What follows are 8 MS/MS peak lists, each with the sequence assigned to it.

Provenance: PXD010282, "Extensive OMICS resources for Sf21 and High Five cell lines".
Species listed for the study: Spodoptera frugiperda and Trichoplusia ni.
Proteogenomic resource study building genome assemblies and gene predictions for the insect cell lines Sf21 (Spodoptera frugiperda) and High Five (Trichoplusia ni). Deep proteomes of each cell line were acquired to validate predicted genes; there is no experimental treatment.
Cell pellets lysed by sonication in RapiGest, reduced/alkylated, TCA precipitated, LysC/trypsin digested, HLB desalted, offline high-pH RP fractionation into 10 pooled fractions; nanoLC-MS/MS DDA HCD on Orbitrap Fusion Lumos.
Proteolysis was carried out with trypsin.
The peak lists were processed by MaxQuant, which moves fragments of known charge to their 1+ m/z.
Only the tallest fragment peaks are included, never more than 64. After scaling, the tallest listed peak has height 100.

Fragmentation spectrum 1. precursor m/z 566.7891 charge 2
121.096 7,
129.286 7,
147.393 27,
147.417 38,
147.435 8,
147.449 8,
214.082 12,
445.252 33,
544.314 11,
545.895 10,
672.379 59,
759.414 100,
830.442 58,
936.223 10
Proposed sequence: GSSAASGAVGVGGR
Match probability: 90%
Mods: none | Calculated monoisotopic mass: 1131.5632 Da | Explained intensity: 70% | Observed mass: 1131.564 Da
Ion assignments:
b3-H2O	214.08
y5	445.25
y6	544.31
y8	672.38
y9	759.41
y10	830.44

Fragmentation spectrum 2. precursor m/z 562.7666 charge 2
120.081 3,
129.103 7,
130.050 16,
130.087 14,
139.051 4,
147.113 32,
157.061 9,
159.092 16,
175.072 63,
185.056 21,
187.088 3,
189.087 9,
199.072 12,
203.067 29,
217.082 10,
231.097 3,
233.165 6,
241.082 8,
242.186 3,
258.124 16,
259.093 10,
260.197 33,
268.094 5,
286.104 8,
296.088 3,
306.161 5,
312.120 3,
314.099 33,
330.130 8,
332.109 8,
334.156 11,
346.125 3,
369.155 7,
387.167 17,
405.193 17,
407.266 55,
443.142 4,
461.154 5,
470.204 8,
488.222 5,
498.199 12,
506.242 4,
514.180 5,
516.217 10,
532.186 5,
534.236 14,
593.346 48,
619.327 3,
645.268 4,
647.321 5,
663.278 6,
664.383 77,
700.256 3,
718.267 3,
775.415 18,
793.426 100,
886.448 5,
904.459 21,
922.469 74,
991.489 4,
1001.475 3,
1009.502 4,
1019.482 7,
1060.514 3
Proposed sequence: DSEEAWFIK
Match probability: 99%
Mods: none | Calculated monoisotopic mass: 1123.5186 Da | Explained intensity: 87% | Observed mass: 1123.519 Da
Ion assignments:
Imm-F	120.08
y1-H2O	129.10
y1-NH3	130.09
y1	147.11
Imm-W	159.09
a2	175.07
b2-H2O	185.06
internal-SE-CO	189.09
internal-SE-H2O	199.07
b2	203.07
internal-SE	217.08
internal-EE-CO	231.10
internal-EE-H2O	241.08
y2-H2O	242.19
internal-AW	258.12
internal-EE	259.09
y2	260.20
internal-WF-CO	306.16
internal-EEA-H2O	312.12
b3-H2O	314.10
internal-EEA	330.13
b3	332.11
internal-WF	334.16
internal-SEE	346.13
internal-EAW-H2O	369.16
internal-EAW	387.17
internal-AWF	405.19
y3	407.27
b4-H2O	443.14
b4	461.15
b5-H2O	514.18
b5	532.19
internal-EAWF	534.24
y4	593.35
y5	664.38
b6-H2O	700.26
b6	718.27
y6-H2O	775.42
y6	793.43
y7-H2O	904.46
y7	922.47
y8-H2O	991.49
y8	1009.50

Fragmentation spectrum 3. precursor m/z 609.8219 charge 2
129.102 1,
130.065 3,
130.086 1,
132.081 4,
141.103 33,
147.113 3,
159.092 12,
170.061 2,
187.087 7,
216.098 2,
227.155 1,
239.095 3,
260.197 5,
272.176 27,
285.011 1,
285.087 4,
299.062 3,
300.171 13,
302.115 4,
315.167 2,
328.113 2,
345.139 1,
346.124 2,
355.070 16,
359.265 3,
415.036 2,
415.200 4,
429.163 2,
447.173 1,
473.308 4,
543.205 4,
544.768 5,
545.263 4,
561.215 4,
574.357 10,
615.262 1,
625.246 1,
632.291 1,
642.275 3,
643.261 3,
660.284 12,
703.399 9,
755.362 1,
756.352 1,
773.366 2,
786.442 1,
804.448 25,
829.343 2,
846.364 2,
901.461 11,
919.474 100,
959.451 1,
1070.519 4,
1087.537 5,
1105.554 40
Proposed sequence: IWDTETNVLK
Match probability: 99%
Mods: none | Calculated monoisotopic mass: 1217.6292 Da | Explained intensity: 70% | Observed mass: 1217.629 Da
Ion assignments:
y1-H2O	129.10
y1-NH3	130.09
y1	147.11
Imm-W	159.09
internal-TN	216.10
y2	260.20
a2	272.18
b2	300.17
internal-WD	302.12
internal-TNV	315.17
internal-DTE-H2O	328.11
internal-ETN	345.14
internal-DTE	346.12
y3	359.27
b3	415.20
internal-DTET	447.17
y4	473.31
y9-NH3²⁺	544.77
y5	574.36
y6	703.40
y7-H2O	786.44
y7	804.45
y8-H2O	901.46
y8	919.47
b8	959.45
y9-H2O	1087.54
y9	1105.55

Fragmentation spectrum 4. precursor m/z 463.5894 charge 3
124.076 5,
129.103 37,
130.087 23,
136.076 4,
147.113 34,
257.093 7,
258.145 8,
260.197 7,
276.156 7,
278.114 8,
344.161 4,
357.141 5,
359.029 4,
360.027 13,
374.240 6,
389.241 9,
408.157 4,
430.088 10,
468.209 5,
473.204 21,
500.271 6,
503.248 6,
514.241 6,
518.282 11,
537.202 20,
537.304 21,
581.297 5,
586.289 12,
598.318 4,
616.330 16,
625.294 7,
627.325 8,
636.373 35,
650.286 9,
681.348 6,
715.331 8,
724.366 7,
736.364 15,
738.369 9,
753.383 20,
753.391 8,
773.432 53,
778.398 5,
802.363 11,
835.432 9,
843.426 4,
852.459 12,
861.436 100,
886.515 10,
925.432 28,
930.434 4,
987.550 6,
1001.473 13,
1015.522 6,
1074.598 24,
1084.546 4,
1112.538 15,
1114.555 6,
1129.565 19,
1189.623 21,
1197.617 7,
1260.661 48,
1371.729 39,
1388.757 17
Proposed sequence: KADSTLHVYNIK
Match probability: 99%
Mods: none | Calculated monoisotopic mass: 1387.7460 Da | Explained intensity: 50% | Observed mass: 1387.746 Da
Ion assignments:
y1-H2O	129.10
y1-NH3	130.09
Imm-Y	136.08
y1	147.11
y2	260.20
internal-YN	278.11
y3	374.24
b5	503.25
internal-HVYN	514.24
y4	537.30
b6-H2O	598.32
b6	616.33
y5	636.37
b7-NH3	736.36
b7	753.39
y6	773.43
b8-NH3	835.43
b8	852.46
y7	886.52
b9	1015.52
y9	1074.60
b10-NH3	1112.54
b10	1129.57
y10	1189.62
y11	1260.66
p	1388.76

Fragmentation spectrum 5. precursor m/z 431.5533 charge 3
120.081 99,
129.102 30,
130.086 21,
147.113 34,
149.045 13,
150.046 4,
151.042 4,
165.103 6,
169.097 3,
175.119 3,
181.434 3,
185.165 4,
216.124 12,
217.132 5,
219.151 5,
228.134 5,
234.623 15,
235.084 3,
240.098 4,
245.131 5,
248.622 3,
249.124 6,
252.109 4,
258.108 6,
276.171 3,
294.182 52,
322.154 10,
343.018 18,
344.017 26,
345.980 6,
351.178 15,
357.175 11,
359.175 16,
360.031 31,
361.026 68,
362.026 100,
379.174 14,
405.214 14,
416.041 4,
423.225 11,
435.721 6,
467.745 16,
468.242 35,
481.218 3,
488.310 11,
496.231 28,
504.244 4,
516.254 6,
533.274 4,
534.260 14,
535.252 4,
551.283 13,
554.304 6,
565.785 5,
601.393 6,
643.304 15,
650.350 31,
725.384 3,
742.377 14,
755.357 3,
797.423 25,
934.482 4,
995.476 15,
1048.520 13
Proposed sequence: MINHYLTWSK
Match probability: 90%
Mods: none | Calculated monoisotopic mass: 1291.6383 Da | Explained intensity: 25% | Observed mass: 1291.638 Da
Ion assignments:
y1-H2O	129.10
y1-NH3	130.09
y1	147.11
b2	245.13
b4²⁺	248.62
b3	359.18
y7²⁺	467.75
a4	468.24
b4	496.23
y4-NH3	504.24
y8-NH3²⁺	516.25
b6-NH3	755.36
y6	797.42
y7	934.48
y8	1048.52

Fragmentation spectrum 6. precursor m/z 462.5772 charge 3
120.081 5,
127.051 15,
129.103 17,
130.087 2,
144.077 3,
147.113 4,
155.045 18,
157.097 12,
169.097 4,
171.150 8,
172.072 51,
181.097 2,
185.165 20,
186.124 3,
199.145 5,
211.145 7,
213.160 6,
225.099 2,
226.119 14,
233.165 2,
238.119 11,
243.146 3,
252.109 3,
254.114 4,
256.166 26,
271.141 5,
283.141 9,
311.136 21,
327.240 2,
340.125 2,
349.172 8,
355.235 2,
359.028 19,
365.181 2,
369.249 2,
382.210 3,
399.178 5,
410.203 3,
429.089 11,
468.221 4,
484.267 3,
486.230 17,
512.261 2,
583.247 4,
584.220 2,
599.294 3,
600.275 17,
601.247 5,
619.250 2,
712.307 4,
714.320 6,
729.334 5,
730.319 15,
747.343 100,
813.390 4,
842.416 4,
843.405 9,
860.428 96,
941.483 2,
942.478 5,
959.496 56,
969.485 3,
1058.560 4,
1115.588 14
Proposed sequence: GNVGVVIFNHSDK
Match probability: 99%
Mods: none | Calculated monoisotopic mass: 1384.7099 Da | Explained intensity: 81% | Observed mass: 1384.710 Da
Ion assignments:
Imm-F	120.08
y1-H2O	129.10
y1-NH3	130.09
a2	144.08
y1	147.11
b2-NH3	155.05
internal-VG	157.10
internal-VV-CO	171.15
b2	172.07
internal-VI-CO	185.17
internal-VV	199.15
internal-VI	213.16
internal-HS	225.10
a3	243.15
internal-NH	252.11
b3-NH3	254.11
internal-VGV	256.17
b3	271.14
b4-NH3	311.14
internal-HSD	340.13
y3	349.17
internal-VGVV	355.24
internal-GVVI	369.25
internal-FNH	399.18
b5-NH3	410.20
y4-H2O	468.22
y4	486.23
internal-IFNH	512.26
y5-NH3	583.25
y5	600.28
y6-H2O	729.33
y6-NH3	730.32
y6	747.34
y7-H2O	842.42
y7-NH3	843.41
y7	860.43
y8-H2O	941.48
y8-NH3	942.48
y8	959.50
y9	1058.56
y10	1115.59

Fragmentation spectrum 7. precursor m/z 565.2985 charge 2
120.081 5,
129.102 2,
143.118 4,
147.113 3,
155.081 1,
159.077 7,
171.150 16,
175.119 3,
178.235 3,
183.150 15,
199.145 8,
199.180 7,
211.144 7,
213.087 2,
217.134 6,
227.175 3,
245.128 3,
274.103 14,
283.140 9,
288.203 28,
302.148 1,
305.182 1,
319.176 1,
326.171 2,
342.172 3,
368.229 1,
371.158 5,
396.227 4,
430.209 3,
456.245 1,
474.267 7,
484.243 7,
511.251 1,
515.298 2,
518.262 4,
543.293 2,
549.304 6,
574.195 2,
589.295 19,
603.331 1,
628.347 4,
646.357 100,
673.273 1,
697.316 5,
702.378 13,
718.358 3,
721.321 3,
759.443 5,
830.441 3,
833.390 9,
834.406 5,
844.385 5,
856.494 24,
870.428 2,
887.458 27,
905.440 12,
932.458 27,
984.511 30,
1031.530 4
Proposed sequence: TGDPLPPFTGK
Match probability: 99%
Mods: none | Calculated monoisotopic mass: 1128.5815 Da | Explained intensity: 37% | Observed mass: 1128.582 Da
Ion assignments:
Imm-F	120.08
y1-H2O	129.10
y1	147.11
b2	159.08
b3	274.10
y3	305.18
internal-DPL	326.17
b4	371.16
a5	456.25
b5	484.24
y5	549.30
y6-H2O	628.35
y6	646.36
y7	759.44
y8	856.49

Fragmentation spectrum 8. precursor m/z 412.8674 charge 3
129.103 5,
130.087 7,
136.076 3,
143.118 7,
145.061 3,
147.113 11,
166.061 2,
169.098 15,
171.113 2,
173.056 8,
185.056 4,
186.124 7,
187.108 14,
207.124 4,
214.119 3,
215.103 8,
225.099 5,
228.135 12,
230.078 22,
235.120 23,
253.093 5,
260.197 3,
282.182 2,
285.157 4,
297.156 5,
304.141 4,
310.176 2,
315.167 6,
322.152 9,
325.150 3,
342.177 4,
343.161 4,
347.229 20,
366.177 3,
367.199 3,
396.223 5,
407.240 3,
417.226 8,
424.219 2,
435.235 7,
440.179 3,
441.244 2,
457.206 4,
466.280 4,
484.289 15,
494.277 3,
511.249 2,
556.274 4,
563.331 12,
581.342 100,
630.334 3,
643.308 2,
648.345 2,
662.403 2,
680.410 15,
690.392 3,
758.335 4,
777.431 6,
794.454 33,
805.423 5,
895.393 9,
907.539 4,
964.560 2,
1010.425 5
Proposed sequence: LLDHDFEGYK
Match probability: 90%
Mods: none | Calculated monoisotopic mass: 1235.5823 Da | Explained intensity: 10% | Observed mass: 1235.580 Da
Ion assignments:
y1-H2O	129.10
y1-NH3	130.09
Imm-Y	136.08
y1	147.11
y2	310.18
y3	367.20
y5	643.31
y6	758.34
y7	895.39
y8	1010.43